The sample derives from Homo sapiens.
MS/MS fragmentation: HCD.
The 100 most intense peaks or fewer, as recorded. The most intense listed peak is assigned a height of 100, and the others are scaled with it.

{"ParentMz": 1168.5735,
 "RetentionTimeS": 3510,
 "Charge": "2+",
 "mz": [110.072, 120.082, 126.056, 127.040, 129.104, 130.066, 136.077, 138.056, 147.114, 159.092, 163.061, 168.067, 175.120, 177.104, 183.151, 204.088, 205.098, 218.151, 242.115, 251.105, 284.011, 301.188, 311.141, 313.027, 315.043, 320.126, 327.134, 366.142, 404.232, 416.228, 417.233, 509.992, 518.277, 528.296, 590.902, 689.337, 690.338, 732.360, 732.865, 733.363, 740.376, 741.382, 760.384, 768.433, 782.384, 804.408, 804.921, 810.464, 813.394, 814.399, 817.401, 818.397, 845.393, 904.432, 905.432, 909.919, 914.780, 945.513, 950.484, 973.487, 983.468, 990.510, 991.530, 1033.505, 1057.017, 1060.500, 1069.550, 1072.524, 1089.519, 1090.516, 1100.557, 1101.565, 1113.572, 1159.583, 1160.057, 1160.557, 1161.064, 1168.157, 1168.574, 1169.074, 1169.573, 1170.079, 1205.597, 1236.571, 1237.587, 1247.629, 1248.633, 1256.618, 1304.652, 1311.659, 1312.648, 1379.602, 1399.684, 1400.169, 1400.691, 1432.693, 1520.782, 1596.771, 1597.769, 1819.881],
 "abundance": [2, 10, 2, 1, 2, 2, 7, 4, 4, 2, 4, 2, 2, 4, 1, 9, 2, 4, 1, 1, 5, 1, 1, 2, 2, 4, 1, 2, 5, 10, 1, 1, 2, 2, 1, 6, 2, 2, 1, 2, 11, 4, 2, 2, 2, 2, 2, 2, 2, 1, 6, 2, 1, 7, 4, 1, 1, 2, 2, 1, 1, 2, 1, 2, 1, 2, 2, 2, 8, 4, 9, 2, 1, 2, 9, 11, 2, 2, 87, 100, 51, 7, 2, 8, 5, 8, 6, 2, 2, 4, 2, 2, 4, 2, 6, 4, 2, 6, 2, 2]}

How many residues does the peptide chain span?
21 residues in total.

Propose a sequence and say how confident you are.
[-17.0265]-QIFRPDNFVFGQSGAGNNWAK, secure

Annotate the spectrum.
{"147.114": "y(1) +K", "218.151": "y(2) +A", "404.232": "y(3) +W", "518.277": "y(4) +N", "689.337": "y(6) +GN", "760.384": "y(7) +A", "817.401": "y(8) +G", "904.432": "y(9) +S", "1089.519": "y(11) +GQ", "1236.571": "y(12) +F", "1596.771": "y(15) +NFV", "528.296": "b(4)", "740.376": "b(6) +PD", "1100.557": "b(9) +NFV", "1247.629": "b(10) +F", "1304.652": "b(11) +G", "1432.693": "b(12) +Q", "129.104": "y(1)-18", "983.468": "b(8)-18", "1160.057": "p-17^2", "1168.574": "p^2", "177.104": "FG-28 internal", "205.098": "FG internal", "327.134": "PDN internal", "120.082": "Imm-F", "159.092": "Imm-W", "690.338": "y(6) iso1", "741.382": "b(6) iso1", "818.397": "y(8) iso1", "905.432": "y(9) iso1", "1090.516": "y(11) iso1", "1101.565": "b(9) iso1", "1160.557": "p-17^2 iso1", "1161.064": "p-17^2 iso2", "1169.074": "p^2 iso1", "1169.573": "p^2 iso2", "1170.079": "p^2 iso3", "1248.633": "b(10) iso1", "1597.769": "y(15) iso1"}

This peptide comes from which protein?
Tubulin beta-4A chain (TUBB4A, P04350), residues 83 to 103 (not unique: other genes encoding it, 4).

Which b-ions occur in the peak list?
b4, b6, b9, b10, b11 and b12.